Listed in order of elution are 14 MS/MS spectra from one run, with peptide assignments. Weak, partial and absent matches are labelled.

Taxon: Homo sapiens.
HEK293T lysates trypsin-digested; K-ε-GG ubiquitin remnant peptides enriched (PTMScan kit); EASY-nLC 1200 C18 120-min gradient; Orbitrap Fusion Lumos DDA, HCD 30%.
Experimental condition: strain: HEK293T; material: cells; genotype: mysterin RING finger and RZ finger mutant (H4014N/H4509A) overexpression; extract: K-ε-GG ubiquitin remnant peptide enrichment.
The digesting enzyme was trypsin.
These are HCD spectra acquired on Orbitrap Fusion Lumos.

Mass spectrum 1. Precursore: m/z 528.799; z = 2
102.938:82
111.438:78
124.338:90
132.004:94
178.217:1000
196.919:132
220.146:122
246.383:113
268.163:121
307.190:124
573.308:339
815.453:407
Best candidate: IQK(gg)AGGNVR
Match probability: 0.90
Theoretical neutral mass: 1055.5836 Da; From protein: Integrin-linked kinase-associated serine/threonine phosphatase 2C (ILKAP, Q9H0C8); Species: Homo sapiens; Observed mass: 1055.583 Da; Residues the ladder does not order: I1-Q2, A4-R9
Matched peaks:
102.938:82 ?
111.438:78 ?
124.338:90 ?
132.004:94 ?
178.217:1000 ?
196.919:132 ?
220.146:122 ?
246.383:113 ?
268.163:121 ?
307.190:124 ?
573.308:339 y6
815.453:407 y7

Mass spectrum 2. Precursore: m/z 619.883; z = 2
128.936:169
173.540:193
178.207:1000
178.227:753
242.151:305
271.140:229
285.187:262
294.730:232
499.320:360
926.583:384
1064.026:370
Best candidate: AAVAGKK(gg)PVVGK
Match probability: 0.40
Next best: AAVAGK(gg)KPVVGK (confidence 0.40); AAVAGKKPVVGK(gg) (confidence 0.05)
From protein: Large ribosomal subunit protein uL4 (RPL4, P36578); Species: Homo sapiens; Observed mass: 1237.751 Da
Matched peaks under the best match:
128.936:169 ?
173.540:193 ?
178.207:1000 ?
178.227:753 ?
242.151:305 b3
271.140:229 ?
285.187:262 ?
294.730:232 ?
499.320:360 y5
926.583:384 y8
1064.026:370 ?

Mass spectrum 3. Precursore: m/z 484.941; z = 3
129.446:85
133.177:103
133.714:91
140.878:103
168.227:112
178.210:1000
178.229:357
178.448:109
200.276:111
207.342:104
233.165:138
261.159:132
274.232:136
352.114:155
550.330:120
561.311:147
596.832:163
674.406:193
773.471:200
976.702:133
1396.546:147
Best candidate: IFAPNHVVAK(gg)SR
Match probability: 0.90
Theoretical neutral mass: 1451.7997 Da; From protein: Large ribosomal subunit protein eL20 (RPL18A, Q02543); Species: Homo sapiens; Observed mass: 1451.801 Da; Residues the ladder does not order: I1-F2, P4-H6, V8-R12
Matched peaks:
129.446:85 ?
133.177:103 ?
133.714:91 ?
140.878:103 ?
168.227:112 ?
178.210:1000 ?
178.229:357 ?
178.448:109 ?
200.276:111 ?
207.342:104 ?
233.165:138 a2
261.159:132 b2
274.232:136 ?
352.114:155 ?
550.330:120 ?
561.311:147 y9++
596.832:163 y10++
674.406:193 y5
773.471:200 y6
976.702:133 ?
1396.546:147 ?

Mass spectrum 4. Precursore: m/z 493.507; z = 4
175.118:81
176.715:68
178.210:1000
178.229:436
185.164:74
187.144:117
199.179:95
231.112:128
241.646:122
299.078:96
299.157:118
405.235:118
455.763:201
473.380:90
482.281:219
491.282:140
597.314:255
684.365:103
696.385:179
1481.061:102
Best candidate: EFTQQNK(gg)ATLVDHGIR
Match probability: 0.90
Theoretical neutral mass: 1969.9970 Da; From protein: Acetyl-CoA carboxylase 1 (ACACA, Q13085); Species: Homo sapiens; Observed mass: 1969.999 Da; Residues the ladder does not order: E1-K7, H13-I15
Matched peaks:
175.118:81 y1
176.715:68 ?
178.210:1000 ?
178.229:436 ?
185.164:74 ?
187.144:117 ?
199.179:95 ?
231.112:128 ?
241.646:122 y4++
299.078:96 ?
299.157:118 y5++
405.235:118 y7++
455.763:201 y8++
473.380:90 ?
482.281:219 y4
491.282:140 y9++
597.314:255 y5
684.365:103 ?
696.385:179 y6
1481.061:102 ?

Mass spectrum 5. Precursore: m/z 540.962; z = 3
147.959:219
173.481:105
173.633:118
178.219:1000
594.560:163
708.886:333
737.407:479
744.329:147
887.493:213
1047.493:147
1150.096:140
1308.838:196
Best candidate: FGSSK(gg)IDKELINR
Match probability: 0.85
Theoretical neutral mass: 1619.8631 Da; From protein: Tryptophan--tRNA ligase, cytoplasmic (WARS1, P23381); Species: Homo sapiens; Observed mass: 1619.864 Da; Residues the ladder does not order: S3-I6, D7-R13
Matched peaks:
147.959:219 ?
173.481:105 ?
173.633:118 ?
178.219:1000 ?
594.560:163 ?
708.886:333 y11++
737.407:479 y12++
744.329:147 ?
887.493:213 y7
1047.493:147 ?
1150.096:140 ?
1308.838:196 ?

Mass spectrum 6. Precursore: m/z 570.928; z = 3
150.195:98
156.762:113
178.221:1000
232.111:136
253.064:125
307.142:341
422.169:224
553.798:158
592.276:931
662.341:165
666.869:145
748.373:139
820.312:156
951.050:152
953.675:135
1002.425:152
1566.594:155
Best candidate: ISK(gg)DMEDSVGLDC(cam)K
Match probability: 0.60
Observed mass: 1709.762 Da
Matched peaks:
150.195:98 ?
156.762:113 ?
178.221:1000 ?
232.111:136 ?
253.064:125 ?
307.142:341 y2
422.169:224 y3
553.798:158 ?
592.276:931 y5
662.341:165 ?
666.869:145 ?
748.373:139 ?
820.312:156 ?
951.050:152 ?
953.675:135 ?
1002.425:152 b8-H2O
1566.594:155 ?

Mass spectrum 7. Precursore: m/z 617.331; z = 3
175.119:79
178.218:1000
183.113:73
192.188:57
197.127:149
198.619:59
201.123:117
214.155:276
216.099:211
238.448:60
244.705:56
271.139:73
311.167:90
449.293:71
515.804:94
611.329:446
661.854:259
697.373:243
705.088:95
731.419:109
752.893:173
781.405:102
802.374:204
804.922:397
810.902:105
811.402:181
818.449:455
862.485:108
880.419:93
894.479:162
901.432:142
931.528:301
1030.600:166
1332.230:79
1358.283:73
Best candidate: QISQAYEVLSDAK(gg)KR
Match probability: 0.65
Next best: QISQAYEVLSDAKK(gg)R (confidence 0.35)
From protein: DnaJ homolog subfamily A member 1 (DNAJA1, P31689); Species: Homo sapiens; Observed mass: 1848.971 Da
Matched peaks under the best match:
175.119:79 y1
178.218:1000 ?
183.113:73 internal-IS-H2O
192.188:57 ?
197.127:149 ?
198.619:59 ?
201.123:117 internal-IS
214.155:276 a2
216.099:211 internal-SQ
238.448:60 ?
244.705:56 ?
271.139:73 ?
311.167:90 b3-H2O
449.293:71 ?
515.804:94 y8++
611.329:446 precursor-H2O+++
661.854:259 y10++
697.373:243 y11++
705.088:95 ?
731.419:109 y5
752.893:173 y12-NH3++
781.405:102 ?
802.374:204 b7-H2O
804.922:397 y13++
810.902:105 ?
811.402:181 ?
818.449:455 y6
862.485:108 ?
880.419:93 ?
894.479:162 ?
901.432:142 b8-H2O
931.528:301 y7
1030.600:166 y8
1332.230:79 ?
1358.283:73 ?

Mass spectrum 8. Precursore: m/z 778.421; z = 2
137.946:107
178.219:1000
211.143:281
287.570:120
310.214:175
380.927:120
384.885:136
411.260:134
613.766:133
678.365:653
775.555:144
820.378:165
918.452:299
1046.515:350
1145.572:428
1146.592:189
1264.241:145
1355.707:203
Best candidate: SLPLVQVDEK(gg)GEK
Match probability: 0.65
Next best: SLPLVQVDEKGEK(gg) (confidence 0.25)
From protein: La-related protein 4B (LARP4B, Q92615); Species: Homo sapiens; Observed mass: 1554.827 Da
Matched peaks under the best match:
137.946:107 ?
178.219:1000 ?
211.143:281 internal-LP
287.570:120 ?
310.214:175 internal-PLV
380.927:120 ?
384.885:136 ?
411.260:134 b4
613.766:133 ?
678.365:653 y11++
775.555:144 ?
820.378:165 ?
918.452:299 y7
1046.515:350 y8
1145.572:428 y9
1146.592:189 ?
1264.241:145 ?
1355.707:203 y11

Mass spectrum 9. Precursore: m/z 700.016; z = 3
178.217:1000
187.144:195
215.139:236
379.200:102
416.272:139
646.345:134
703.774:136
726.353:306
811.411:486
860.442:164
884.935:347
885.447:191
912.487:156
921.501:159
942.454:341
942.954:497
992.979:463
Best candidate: ITDFGLC(cam)K(gg)EGIKDGATMK
Match probability: 0.65
Next best: ITDFGLC(cam)KEGIK(gg)DGATMK (confidence 0.15); ITDFGLC(cam)KEGIKDGATMK(gg) (confidence 0.05)
From protein: RAC-alpha serine/threonine-protein kinase (AKT1, P31749); Species: Homo sapiens; Observed mass: 2097.026 Da
Matched peaks under the best match:
178.217:1000 ?
187.144:195 a2
215.139:236 b2
379.200:102 y3
416.272:139 ?
646.345:134 y11++
703.774:136 ?
726.353:306 y12++
811.411:486 y14++
860.442:164 ?
884.935:347 y15++
885.447:191 ?
912.487:156 ?
921.501:159 ?
942.454:341 y16++
942.954:497 y16++ isotope
992.979:463 y17++

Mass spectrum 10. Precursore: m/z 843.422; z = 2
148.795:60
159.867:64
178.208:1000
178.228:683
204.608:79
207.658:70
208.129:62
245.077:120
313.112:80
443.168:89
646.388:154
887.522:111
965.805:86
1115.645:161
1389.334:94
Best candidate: EDYYDIQLSIK(gg)GK
Match probability: 0.85
Next best: EDYYDIQLSIKGK(gg) (confidence 0.05)
Theoretical neutral mass: 1684.8308 Da; From protein: Ubiquitin carboxyl-terminal hydrolase 7 (USP7, Q93009); Species: Homo sapiens; Observed mass: 1684.829 Da; Residues the ladder does not order: E1-D2, D5-I6, Q7-L8, S9-K13
Matched peaks under the best match:
148.795:60 ?
159.867:64 ?
178.208:1000 ?
178.228:683 ?
204.608:79 ?
207.658:70 ?
208.129:62 ?
245.077:120 b2
313.112:80 ?
443.168:89 ?
646.388:154 y5
887.522:111 y7
965.805:86 ?
1115.645:161 y9
1389.334:94 ?

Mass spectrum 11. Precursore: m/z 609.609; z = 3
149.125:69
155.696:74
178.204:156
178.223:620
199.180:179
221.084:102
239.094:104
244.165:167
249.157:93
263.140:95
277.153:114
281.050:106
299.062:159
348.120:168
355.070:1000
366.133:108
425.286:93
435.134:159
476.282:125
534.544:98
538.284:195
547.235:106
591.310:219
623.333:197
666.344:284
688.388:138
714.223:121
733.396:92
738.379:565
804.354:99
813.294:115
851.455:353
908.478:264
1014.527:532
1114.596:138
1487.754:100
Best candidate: GC(cam)DSYMVYLFDK(gg)SK
Match probability: 0.75
Next best: GC(cam)DSYMVYLFDKSK(gg) (confidence 0.15)
From protein: Inhibitor of nuclear factor kappa-B kinase subunit alpha (CHUK, O15111); Species: Homo sapiens; Observed mass: 1825.805 Da
Matched peaks under the best match:
149.125:69 ?
155.696:74 ?
178.204:156 ?
178.223:620 ?
199.180:179 ?
221.084:102 ?
239.094:104 ?
244.165:167 ?
249.157:93 ?
263.140:95 ?
277.153:114 ?
281.050:106 ?
299.062:159 ?
348.120:168 internal-DSY-H2O
355.070:1000 ?
366.133:108 internal-DSY
425.286:93 ?
435.134:159 ?
476.282:125 y3
534.544:98 ?
538.284:195 ?
547.235:106 ?
591.310:219 y4
623.333:197 ?
666.344:284 ?
688.388:138 ?
714.223:121 b6
733.396:92 ?
738.379:565 y5
804.354:99 ?
813.294:115 b7
851.455:353 ?
908.478:264 ?
1014.527:532 y7
1114.596:138 ?
1487.754:100 ?

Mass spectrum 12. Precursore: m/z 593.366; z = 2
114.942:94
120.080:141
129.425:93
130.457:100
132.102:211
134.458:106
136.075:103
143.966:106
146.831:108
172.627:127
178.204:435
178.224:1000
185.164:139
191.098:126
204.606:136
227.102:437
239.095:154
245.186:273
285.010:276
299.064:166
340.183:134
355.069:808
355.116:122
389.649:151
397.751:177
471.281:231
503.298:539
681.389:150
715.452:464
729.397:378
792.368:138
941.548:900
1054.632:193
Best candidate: K(gg)RRLC(cam)LLL
Match probability: 0.90
Theoretical neutral mass: 1184.7176 Da; From protein: Rho-related GTP-binding protein RhoF (RHOF, Q9HBH0); Species: Homo sapiens; Observed mass: 1184.717 Da; Residues the ladder does not order: K1-L6
Matched peaks:
114.942:94 ?
120.080:141 ?
129.425:93 ?
130.457:100 ?
132.102:211 y1
134.458:106 ?
136.075:103 ?
143.966:106 ?
146.831:108 ?
172.627:127 ?
178.204:435 ?
178.224:1000 ?
185.164:139 ?
191.098:126 ?
204.606:136 ?
227.102:437 ?
239.095:154 ?
245.186:273 y2
285.010:276 ?
299.064:166 ?
340.183:134 ?
355.069:808 ?
355.116:122 ?
389.649:151 ?
397.751:177 ?
471.281:231 b6++
503.298:539 ?
681.389:150 ?
715.452:464 ?
729.397:378 ?
792.368:138 ?
941.548:900 b6
1054.632:193 b7

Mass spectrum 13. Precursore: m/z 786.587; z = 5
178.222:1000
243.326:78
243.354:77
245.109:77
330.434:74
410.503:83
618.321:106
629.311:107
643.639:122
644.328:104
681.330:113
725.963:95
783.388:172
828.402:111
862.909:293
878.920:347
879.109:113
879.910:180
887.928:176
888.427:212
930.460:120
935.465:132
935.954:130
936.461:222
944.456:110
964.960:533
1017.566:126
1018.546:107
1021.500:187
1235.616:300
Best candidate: MQYHALSLAMHGFSVTLLGFC(cam)NSKPHDELLQNNR
Match probability: 0.60
Observed mass: 3927.899 Da
Matched peaks:
178.222:1000 ?
243.326:78 ?
243.354:77 ?
245.109:77 ?
330.434:74 ?
410.503:83 ?
618.321:106 y10++
629.311:107 ?
643.639:122 y16+++
644.328:104 ?
681.330:113 y17+++
725.963:95 ?
783.388:172 ?
828.402:111 b15-H2O++
862.909:293 y14++
878.920:347 b16-H2O++
879.109:113 ?
879.910:180 ?
887.928:176 b16++
888.427:212 b16++ isotope
930.460:120 ?
935.465:132 b17-H2O++
935.954:130 b17-NH3++
936.461:222 y15++
944.456:110 b8
964.960:533 y16++
1017.566:126 ?
1018.546:107 ?
1021.500:187 y17++
1235.616:300 y10

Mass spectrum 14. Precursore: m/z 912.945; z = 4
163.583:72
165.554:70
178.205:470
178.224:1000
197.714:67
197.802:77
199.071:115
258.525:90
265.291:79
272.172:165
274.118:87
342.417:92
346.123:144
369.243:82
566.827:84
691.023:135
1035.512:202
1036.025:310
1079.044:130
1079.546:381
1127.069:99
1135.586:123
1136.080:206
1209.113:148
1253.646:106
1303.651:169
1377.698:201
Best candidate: DTEIFYQFTSFLSPGIIYHC(cam)DLTKEELEPR
Match probability: 0.60
Observed mass: 3647.751 Da
Matched peaks:
163.583:72 ?
165.554:70 ?
178.205:470 ?
178.224:1000 ?
197.714:67 ?
197.802:77 ?
199.071:115 b2-H2O
258.525:90 ?
265.291:79 ?
272.172:165 y2
274.118:87 ?
342.417:92 ?
346.123:144 b3
369.243:82 ?
566.827:84 ?
691.023:135 ?
1035.512:202 y17++
1036.025:310 ?
1079.044:130 y18++
1079.546:381 ?
1127.069:99 y19-NH3++
1135.586:123 y19++
1136.080:206 y19++ isotope
1209.113:148 y20++
1253.646:106 ?
1303.651:169 ?
1377.698:201 ?